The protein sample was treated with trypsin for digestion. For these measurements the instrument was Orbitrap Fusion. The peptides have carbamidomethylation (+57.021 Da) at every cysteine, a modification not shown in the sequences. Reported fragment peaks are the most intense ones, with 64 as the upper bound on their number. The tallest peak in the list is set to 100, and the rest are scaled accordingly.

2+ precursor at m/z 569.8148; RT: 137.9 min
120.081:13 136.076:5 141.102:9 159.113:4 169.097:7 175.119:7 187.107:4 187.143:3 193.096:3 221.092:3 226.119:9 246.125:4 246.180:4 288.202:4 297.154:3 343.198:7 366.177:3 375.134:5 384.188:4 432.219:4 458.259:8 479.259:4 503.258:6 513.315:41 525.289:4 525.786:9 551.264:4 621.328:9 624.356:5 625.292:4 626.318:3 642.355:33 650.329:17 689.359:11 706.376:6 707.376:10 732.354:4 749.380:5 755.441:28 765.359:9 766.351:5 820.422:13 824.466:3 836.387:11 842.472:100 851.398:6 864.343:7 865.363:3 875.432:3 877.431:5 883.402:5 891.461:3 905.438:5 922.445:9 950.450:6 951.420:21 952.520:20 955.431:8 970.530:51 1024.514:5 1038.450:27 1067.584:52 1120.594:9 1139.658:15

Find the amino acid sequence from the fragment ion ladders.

The precursor at m/z 569.8148, charge 2+, has a neutral mass of 1137.615 Da.

y series, C-terminal end first, starting from the mass of water plus a proton (19.018):
y1 175.119: +156.101 = R
y 513.315: +338.196 = a gap, left open
y 642.355: +129.040 = E
y 755.441: +113.086 = L/I
y 842.472: +87.031 = S
y 970.530: +128.058 = Q
y 1067.584: +97.054 = P
Gap from the last y ion to MH+: 71.04 = A

b series from the N-terminal end, starting value H+ (1.007):
b2 169.097: +168.090 = possibly A + P
b3 297.154: +128.057 = Q
b4 384.188: +87.034 = S
b6 626.318: +242.130 = possibly E + L/I, or K + N

Reading, N- to C-terminus: APQSLE[338.196 Da]R (unresolved stretches are given as masses). L is written for L/I.

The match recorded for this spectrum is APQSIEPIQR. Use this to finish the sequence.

338.196 Da is PIQ, whose residues add up to 338.195.
Whole peptide: calculated 1137.614 Da, measured 1137.615.

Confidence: 99%
Labelled peaks: 141.102 a2, 169.097 b2, 175.119 y1, 226.119 int. PQ, 297.154 b3, 366.177 b4-H2O, 384.188 b4, 479.259 b5-H2O, 513.315 y4, 525.289 y9-H2O^2+, 525.786 y9-NH3^2+, 626.318 b6, 642.355 y5, 755.441 y6, 824.466 y7-H2O, 842.472 y7, 952.520 y8-H2O, 970.530 y8, 1067.584 y9